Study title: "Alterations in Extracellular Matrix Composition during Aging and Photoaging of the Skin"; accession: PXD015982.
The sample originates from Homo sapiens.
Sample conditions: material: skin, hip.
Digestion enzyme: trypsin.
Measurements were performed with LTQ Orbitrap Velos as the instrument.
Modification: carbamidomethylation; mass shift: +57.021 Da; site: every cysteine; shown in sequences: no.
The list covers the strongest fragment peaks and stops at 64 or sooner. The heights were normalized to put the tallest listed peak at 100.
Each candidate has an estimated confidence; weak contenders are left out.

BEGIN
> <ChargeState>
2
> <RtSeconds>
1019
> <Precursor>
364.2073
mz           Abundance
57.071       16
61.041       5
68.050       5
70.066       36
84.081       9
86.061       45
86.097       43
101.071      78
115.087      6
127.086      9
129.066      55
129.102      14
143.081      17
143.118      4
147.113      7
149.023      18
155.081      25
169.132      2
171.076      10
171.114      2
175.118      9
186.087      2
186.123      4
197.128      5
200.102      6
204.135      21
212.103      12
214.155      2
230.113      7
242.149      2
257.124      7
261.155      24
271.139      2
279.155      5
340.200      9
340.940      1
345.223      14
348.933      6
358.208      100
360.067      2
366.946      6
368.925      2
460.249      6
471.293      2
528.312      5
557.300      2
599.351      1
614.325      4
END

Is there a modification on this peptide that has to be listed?
No, none to report.

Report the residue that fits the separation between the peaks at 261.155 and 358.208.
The gap amounts to 97.053; the matching residue is proline (P) at residue mass 97.053.

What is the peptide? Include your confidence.
- GAAGIPGGK (99%)

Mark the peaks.
70.066 [Imm-P], 84.081 [Imm-K-NH3], 86.097 [Imm-L/I], 101.071 [a2], 115.087 [int AA-CO], 127.086 [int PG-CO], 129.066 [b2], 129.102 [y1-H2O], 143.081 [int AA], 143.118 [int GI-CO], 147.113 [y1], 155.081 [int PG], 171.114 [int GI], 186.123 [y2-H2O], 200.102 [b3], 204.135 [y2], 212.103 [int PGG], 242.149 [int AGI], 257.124 [b4], 261.155 [y3], 340.200 [y4-H2O], 358.208 [y4], 471.293 [y5], 528.312 [y6], 599.351 [y7]

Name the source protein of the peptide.
Collagen alpha-2(I) chain (COL1A2, P08123), residues 646 to 654.

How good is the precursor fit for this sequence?
Since the calculated m/z is 364.2085, the error works out to -3.3 ppm.

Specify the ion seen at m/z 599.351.
The annotation at m/z 599.351 is y7, which stands for the last 7 residues (AGIPGGK), charge 1+.

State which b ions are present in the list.
b2, b3 and b4.